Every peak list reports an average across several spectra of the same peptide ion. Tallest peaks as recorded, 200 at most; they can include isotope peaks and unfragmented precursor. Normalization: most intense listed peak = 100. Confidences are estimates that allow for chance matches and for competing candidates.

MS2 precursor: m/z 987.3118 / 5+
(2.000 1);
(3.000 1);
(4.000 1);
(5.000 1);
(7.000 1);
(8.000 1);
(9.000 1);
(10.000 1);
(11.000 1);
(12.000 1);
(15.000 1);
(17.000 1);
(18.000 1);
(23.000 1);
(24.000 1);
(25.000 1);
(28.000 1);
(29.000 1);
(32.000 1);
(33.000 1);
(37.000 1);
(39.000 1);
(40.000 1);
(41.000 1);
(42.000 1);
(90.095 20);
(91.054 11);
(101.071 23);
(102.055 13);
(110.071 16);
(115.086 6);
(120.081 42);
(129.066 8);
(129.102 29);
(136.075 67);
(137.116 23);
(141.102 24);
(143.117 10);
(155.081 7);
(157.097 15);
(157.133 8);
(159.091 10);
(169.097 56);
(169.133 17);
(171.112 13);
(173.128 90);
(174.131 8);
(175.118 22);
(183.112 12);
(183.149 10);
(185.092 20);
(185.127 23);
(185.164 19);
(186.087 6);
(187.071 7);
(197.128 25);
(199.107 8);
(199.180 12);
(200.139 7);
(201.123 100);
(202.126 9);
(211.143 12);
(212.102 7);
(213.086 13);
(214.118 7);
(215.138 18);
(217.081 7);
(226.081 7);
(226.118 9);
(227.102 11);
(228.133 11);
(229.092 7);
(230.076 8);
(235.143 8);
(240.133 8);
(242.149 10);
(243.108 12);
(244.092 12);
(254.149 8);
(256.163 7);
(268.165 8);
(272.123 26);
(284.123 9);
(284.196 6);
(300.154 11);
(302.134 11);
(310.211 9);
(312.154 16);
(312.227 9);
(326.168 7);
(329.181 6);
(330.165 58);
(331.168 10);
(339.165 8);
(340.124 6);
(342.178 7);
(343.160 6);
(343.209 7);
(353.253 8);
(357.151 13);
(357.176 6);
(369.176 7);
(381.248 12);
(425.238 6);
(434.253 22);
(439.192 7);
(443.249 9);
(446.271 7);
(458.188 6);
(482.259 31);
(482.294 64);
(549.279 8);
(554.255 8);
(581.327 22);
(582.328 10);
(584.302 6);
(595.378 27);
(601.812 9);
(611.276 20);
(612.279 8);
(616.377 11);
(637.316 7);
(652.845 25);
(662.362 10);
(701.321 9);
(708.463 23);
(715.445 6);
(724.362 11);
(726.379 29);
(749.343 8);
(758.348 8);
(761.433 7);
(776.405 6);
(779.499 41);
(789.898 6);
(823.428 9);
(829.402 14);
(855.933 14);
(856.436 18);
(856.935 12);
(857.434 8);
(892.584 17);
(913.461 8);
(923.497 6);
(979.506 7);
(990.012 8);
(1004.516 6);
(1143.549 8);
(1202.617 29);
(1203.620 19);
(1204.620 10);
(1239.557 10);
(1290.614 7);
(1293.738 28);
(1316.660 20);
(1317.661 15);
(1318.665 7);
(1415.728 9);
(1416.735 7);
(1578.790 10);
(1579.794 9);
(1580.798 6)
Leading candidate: SLELPAIVGTGSVTSQVKNDDYLILDAVNNQVYVNPTNEVIDKMR (confidence 90%)
PTMs: none | Elemental formula: C215H351N57O73S | Theoretical neutral mass: 4931.5226 Da | Share of listed intensity explained: 35% | Backbone bonds with an ion: 13 of 44 | Protein match: Phosphoenolpyruvate-protein phosphotransferase (ptsI, P08839) | Protein positions: 196-240 | Organism: Escherichia coli | Order not shown by the fragments: S1-L2, P5-V32, P36-T37, N38-E39, K43-M44
Fragment ions:
101.071 Q immonium
102.055 E immonium
136.075 Y immonium
173.128 a2
174.131 a2 isotope
175.118 y1
183.112 b2-H2O
201.123 b2
202.126 b2 isotope
284.196 int. AIV
300.154 int. LDA
312.154 b3-H2O
330.165 b3
331.168 b3 isotope
342.178 int. NQV
343.160 int. NEV
357.151 int. NNQ
381.248 int. PAIV
425.238 b4-H2O
434.253 y3
443.249 b4
549.279 y4
601.812 y10²⁺
662.362 y5
761.433 y6
789.898 y13²⁺
1004.516 y8
1202.617 y10
1203.620 y10 isotope
1204.620 y10 2nd isotope
1316.660 y11
1317.661 y11 isotope
1318.665 y11 2nd isotope
1415.728 y12
1416.735 y12 isotope
1578.790 y13
1579.794 y13 isotope
1580.798 y13 2nd isotope

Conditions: Origin (species): Escherichia coli. These are HCD spectra.